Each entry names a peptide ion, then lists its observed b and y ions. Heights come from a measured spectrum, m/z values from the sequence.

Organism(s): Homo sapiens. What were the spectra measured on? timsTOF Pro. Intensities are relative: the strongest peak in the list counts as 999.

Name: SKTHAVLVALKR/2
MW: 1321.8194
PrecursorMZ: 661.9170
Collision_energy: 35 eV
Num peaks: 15
416.298 539 y3
454.241 287 b4
487.335 321 y4
525.278 643 b5
586.404 436 y5
624.346 712 b6
699.488 126 y6
737.430 230 b7
798.556 436 y7
836.499 126 b8
869.593 562 y8
907.536 999 b9
1006.652 494 y9
1020.620 448 b10
1107.700 700 y10

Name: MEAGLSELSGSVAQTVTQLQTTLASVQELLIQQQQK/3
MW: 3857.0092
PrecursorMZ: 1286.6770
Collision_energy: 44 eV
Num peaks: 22
403.230 275 y3
531.289 157 y4
659.347 999 y5
772.431 330 y6
831.392 189 b8
885.515 433 y7
975.445 283 b10
998.599 71 y8
1062.477 212 b11
1127.642 157 y9
1149.637 692 y20^2+
1161.546 79 b12
1232.583 228 b13
1255.700 440 y10
1313.724 590 y23^2+
1354.769 150 y11
1441.801 322 y12
1470.804 71 y27^2+
1512.838 330 y13
1570.862 212 y29^2+
1625.922 511 y14
1661.805 260 b17

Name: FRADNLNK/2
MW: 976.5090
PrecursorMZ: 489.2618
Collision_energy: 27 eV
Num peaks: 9
261.156 485 y2
304.177 671 b2
374.240 999 y3
488.283 557 y4
490.241 599 b4
604.284 799 b5
674.347 400 y6
717.368 514 b6
831.411 300 b7

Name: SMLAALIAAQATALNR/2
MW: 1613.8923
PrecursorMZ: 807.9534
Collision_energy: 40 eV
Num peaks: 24
219.080 543 b2
289.162 489 y2
332.164 413 b3
402.246 999 y3
403.201 554 b4
473.283 445 y4
474.238 869 b5
574.331 977 y5
587.322 901 b6
645.368 380 y6
700.406 662 b7
773.426 945 y7
844.464 858 y8
915.501 988 y9
970.539 217 b10
1028.585 901 y10
1041.576 717 b11
1141.669 467 y11
1142.624 423 b12
1212.706 684 y12
1213.661 98 b13
1283.743 684 y13
1396.827 250 y14
1440.788 348 b15

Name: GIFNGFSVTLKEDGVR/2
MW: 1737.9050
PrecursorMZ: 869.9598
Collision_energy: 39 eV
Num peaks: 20
331.209 424 y3
432.224 287 b4
446.236 452 y4
489.246 438 b5
575.278 794 y5
636.314 671 b6
703.373 698 y6
723.346 301 b7
816.457 534 y7
822.414 315 b8
917.505 684 y8
1016.573 465 y9
1103.605 725 y10
1164.641 479 b11
1250.674 397 y11
1293.684 479 b12
1307.695 999 y12
1408.711 301 b13
1421.738 150 y13
1564.801 657 b15

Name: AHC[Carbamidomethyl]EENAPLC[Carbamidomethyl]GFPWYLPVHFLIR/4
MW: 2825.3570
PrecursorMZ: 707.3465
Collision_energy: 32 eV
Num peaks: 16
343.211 799 y5^2+
441.271 940 y7^2+
497.813 999 y8^2+
498.177 658 b4
620.248 552 b11^2+
627.219 799 b5
685.414 106 y5
720.911 717 y11^2+
741.262 670 b6
812.299 317 b7
881.536 341 y7
994.620 494 y8
1008.040 646 y16^2+
1157.683 223 y9
1239.488 388 b11
1386.557 670 b12

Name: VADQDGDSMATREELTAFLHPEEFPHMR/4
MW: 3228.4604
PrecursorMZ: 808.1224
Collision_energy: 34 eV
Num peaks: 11
414.198 338 b4
521.742 257 y8^2+
529.225 162 b5
540.271 338 y4
788.306 324 b8
806.390 810 y13^2+
945.425 486 y7
991.975 999 y16^2+
1179.536 270 y9
1439.689 270 y11
1472.671 149 y25^2+

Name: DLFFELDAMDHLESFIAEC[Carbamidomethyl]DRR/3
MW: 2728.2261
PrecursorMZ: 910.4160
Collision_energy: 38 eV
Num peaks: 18
331.220 616 y2
368.164 166 y5^2+
376.187 383 b3
403.682 999 y6^2+
446.247 325 y3
523.255 183 b4
652.298 316 b5
765.382 75 b6
788.853 433 b13^2+
806.357 175 y6
889.901 958 y14^2+
925.420 408 y15^2+
982.933 225 y16^2+
1039.475 333 y17^2+
1103.996 375 y18^2+
1177.531 75 y19^2+
1251.065 100 y20^2+
1532.727 166 y12

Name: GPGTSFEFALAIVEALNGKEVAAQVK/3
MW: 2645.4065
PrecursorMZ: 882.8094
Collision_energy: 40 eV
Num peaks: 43
212.103 519 b3
246.181 192 y2
313.151 999 b4
374.240 759 y3
400.183 424 b5
445.277 288 y4
465.274 536 y9^2+
516.314 368 y5
522.296 168 y10^2+
547.251 471 b6
578.838 663 y11^2+
614.356 272 y12^2+
615.382 815 y6
676.294 376 b7
728.412 400 y14^2+
744.425 352 y7
784.954 376 y15^2+
820.473 392 y16^2+
823.362 384 b8
872.520 80 y8
877.015 232 y17^2+
894.399 256 b9
912.533 376 y18^2+
929.541 647 y9
986.067 80 y19^2+
1007.483 88 b10
1043.584 328 y10
1050.589 488 y20^2+
1078.520 336 b11
1124.123 807 y21^2+
1156.668 440 y11
1167.639 599 y22^2+
1191.604 272 b12
1218.163 232 y23^2+
1227.706 184 y12
1246.673 408 y24^2+
1250.658 320 b25^2+
1290.673 392 b13
1356.748 288 y13
1455.817 176 y14
1490.753 312 b15
1568.901 192 y15
1639.938 72 y16